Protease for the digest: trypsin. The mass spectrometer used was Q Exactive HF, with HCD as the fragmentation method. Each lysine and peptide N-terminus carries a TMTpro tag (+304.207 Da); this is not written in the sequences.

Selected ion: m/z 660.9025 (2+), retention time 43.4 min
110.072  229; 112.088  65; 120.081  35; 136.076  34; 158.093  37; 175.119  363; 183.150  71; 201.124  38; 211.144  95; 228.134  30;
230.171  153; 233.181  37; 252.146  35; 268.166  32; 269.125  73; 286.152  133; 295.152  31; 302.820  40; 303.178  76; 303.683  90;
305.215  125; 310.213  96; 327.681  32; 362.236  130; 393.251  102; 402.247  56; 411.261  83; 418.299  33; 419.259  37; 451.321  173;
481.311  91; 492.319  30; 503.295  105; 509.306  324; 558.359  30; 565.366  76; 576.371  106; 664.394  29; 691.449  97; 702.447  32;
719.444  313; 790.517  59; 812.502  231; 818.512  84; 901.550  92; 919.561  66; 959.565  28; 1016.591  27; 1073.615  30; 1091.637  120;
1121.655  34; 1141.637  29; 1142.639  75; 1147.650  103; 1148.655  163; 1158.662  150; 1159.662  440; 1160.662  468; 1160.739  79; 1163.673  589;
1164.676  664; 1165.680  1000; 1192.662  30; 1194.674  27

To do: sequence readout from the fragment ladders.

The precursor at m/z 660.9025 with charge 2+ has a neutral mass of 1319.790 Da.

y ladder from the C-terminus, baseline water + proton = 19.018:
y1 175.119: +156.101 = R
y2 303.178: +128.059 = Q
y3 402.247: +99.069 = V
y4 503.295: +101.048 = T
y 812.502: +309.207 = a stretch that the mass alone does not identify
y 959.565: +147.063 = F
MH+ minus the last y ion: 361.23 = G with the terminal +304.21

b-ion ladder, read starting at the N-terminus, from a single proton (1.007):
b1 362.236: +361.229 = G with the terminal +304.21
b2 509.306: +147.070 = F
b4 719.444: +210.138 = possibly L/I + P
b5 818.512: +99.068 = V
b6 919.561: +101.049 = T
Between the last b ion and the whole peptide (MH+ - H2O): 383.23 = a stretch that the mass alone does not identify

The steps fix GF(210.138 Da)VTVQR, where a mass stands for residues that they leave open.

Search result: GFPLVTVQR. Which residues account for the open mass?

PL weighs 210.137, for the gap of 210.138.
Total: 1319.789 Da calculated, 1319.790 Da from the precursor.

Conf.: 0.99
Explained peaks: immonium R-NH3 at 112.088 | immonium F at 120.081 | y(1)-NH3 at 158.093 | y(1) at 175.119 | y(2)-NH3 at 286.152 | y(2) at 303.178 | whole tag at 305.215 | int(PLV) at 310.213 | b(1) at 362.236 | y(3) at 402.247 | int(PLVT) at 411.261 | a(2) at 481.311 | y(4) at 503.295 | b(2) at 509.306 | a(4) at 691.449 | b(4) at 719.444 | a(5) at 790.517 | y(7) at 812.502 | b(5) at 818.512 | b(6)-H2O at 901.550 | b(6) at 919.561 | y(8) at 959.565